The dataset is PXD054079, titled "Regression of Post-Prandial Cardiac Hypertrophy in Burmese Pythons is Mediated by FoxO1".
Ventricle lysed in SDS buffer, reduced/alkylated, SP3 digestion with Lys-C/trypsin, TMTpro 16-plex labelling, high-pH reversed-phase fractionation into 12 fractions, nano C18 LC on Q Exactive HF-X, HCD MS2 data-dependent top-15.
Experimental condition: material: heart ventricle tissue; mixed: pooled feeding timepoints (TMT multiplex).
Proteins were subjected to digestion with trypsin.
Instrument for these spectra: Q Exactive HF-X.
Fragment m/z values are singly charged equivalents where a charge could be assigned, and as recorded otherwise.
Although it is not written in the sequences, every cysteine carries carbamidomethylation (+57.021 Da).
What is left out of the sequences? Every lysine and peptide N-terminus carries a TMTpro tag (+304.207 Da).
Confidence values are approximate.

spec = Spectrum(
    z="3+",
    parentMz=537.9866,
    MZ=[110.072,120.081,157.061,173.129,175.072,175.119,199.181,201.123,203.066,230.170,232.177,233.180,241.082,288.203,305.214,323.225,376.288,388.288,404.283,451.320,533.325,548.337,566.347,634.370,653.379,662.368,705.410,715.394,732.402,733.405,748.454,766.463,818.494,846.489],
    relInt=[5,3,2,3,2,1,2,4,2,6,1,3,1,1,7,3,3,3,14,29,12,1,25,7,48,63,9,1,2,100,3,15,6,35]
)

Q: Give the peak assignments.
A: [(173.129, "internal LS-CO"), (175.072, "internal SD-CO"), (201.123, "internal LS"), (203.066, "internal SD"), (305.214, "whole tag"), (376.288, "a1"), (404.283, "b1"), (451.320, "y1"), (533.325, "b2"), (548.337, "y2-H2O"), (566.347, "y2"), (634.370, "a3"), (653.379, "y3"), (662.368, "b3"), (705.410, "a4"), (715.394, "b4-H2O"), (733.405, "b4"), (748.454, "y4-H2O"), (766.463, "y4"), (818.494, "a5"), (846.489, "b5")]

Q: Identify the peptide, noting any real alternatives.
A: VEEAILSDK 99%

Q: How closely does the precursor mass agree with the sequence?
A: The calculated value is m/z 537.9865, and the resulting error is +0.2 ppm.

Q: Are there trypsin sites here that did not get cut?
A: Missed sites: 0.

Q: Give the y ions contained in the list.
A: y1, y2, y3 and y4.